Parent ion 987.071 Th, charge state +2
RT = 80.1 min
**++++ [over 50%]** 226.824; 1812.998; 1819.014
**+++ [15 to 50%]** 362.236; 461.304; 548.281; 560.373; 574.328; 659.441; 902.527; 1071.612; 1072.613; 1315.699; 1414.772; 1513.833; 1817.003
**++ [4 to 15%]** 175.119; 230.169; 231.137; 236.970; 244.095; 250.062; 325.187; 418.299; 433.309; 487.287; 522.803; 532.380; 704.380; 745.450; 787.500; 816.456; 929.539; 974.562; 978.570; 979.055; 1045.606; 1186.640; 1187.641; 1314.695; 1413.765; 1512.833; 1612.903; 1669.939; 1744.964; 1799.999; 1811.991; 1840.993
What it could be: {"[+304.2071]-GVVVQDAALLESGAAIR": 0.99}
PTMs: a TMTpro tag on the N-terminus
Theoretical neutral mass: 1972.1278 Da
Explained intensity: 37%
Bonds covered: 10 of 16
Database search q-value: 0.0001
Measured neutral mass: 1972.127 Da
Residues the ladder does not order: L10-E11, S12-I16
Fragment ions:
175.119: y1+
362.236: b1+
433.309: a2+
461.304: b2+
532.380: a3+
560.373: b3+
574.328: y6+
659.441: b4+
787.500: b5+
816.456: y8+
902.527: b6+
929.539: y9+
1071.612: y11+
1072.613: y11+ isotope
1186.640: y12+
1314.695: y13+
1413.765: y14+
1512.833: y15+

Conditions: Digest: trypsin. Acquisition was done on Orbitrap Fusion Lumos.